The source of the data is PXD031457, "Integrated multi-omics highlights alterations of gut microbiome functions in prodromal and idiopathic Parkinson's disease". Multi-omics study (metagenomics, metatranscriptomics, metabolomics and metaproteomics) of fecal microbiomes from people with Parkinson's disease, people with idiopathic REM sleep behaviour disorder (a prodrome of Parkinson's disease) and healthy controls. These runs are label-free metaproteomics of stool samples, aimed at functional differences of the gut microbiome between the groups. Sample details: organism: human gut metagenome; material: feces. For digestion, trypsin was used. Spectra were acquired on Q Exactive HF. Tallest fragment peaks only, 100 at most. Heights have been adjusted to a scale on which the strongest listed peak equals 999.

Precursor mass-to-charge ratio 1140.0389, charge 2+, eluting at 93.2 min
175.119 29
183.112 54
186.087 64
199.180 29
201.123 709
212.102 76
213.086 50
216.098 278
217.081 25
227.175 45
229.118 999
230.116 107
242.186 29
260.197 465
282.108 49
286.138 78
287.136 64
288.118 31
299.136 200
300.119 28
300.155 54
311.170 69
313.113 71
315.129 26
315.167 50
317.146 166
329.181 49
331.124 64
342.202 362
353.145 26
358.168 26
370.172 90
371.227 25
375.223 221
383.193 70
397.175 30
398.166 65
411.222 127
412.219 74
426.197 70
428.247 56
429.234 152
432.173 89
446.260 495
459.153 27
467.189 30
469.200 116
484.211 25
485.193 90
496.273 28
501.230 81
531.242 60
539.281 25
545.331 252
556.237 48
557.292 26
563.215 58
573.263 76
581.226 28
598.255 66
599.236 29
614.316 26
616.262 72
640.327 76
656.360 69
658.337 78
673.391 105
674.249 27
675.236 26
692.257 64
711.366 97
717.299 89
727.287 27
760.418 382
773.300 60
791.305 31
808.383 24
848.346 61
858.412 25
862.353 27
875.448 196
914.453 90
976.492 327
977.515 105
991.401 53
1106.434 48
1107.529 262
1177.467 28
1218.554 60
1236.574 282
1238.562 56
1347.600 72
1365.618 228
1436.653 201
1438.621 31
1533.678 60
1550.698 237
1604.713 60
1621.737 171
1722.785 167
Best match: DLLSQTANAEEMTDSQVADIK (99%)
Calculated mass: 2278.0635 Da | Error: -0.1 ppm | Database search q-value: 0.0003 | Observed mass: 2278.063 Da | Order taken from the database: D1-L2, I20-K21
Fragment matches: 229.118 is b2 | 201.123 is a2 | 446.260 is y4 | 260.197 is y2 | 760.418 is y7 | 342.202 is b3 | 976.492 is y9 | 1236.574 is y11 | 216.098 is int SQ | 1107.529 is y10 | 545.331 is y5 | 1550.698 is y14 | 1365.618 is y12 | 375.223 is y3 | 1436.653 is y13 | 299.136 is int SQT-H2O | 875.448 is y8 | 1621.737 is y15 | 1722.785 is y16 | 317.146 is int SQT | 429.234 is b4 | 411.222 is b4-H2O | 673.391 is y6 | 711.366 is b7-H2O | 914.453 is b9 | 432.173 is int TDSQ | 658.337 is b6 | 286.138 is int VAD | 640.327 is b6-H2O | 1347.600 is y12-H2O | 313.113 is int DSQ-H2O | 656.360 is y6-NH3 | 311.170 is int LSQ-H2O | 186.087 is int AN | 331.124 is int DSQ | 287.136 is int TAN | 1604.713 is y15-NH3 | 1533.678 is y14-NH3 | 1218.554 is y11-H2O | 428.247 is y4-H2O | 300.155 is int ADI | 315.167 is int SQV | 329.181 is int LSQ | 227.175 is int LL | 199.180 is int LL-CO | 242.186 is y2-H2O | 315.129 is int NAE | 557.292 is b5 | 539.281 is b5-H2O | 217.081 is int TD | 858.412 is y8-NH3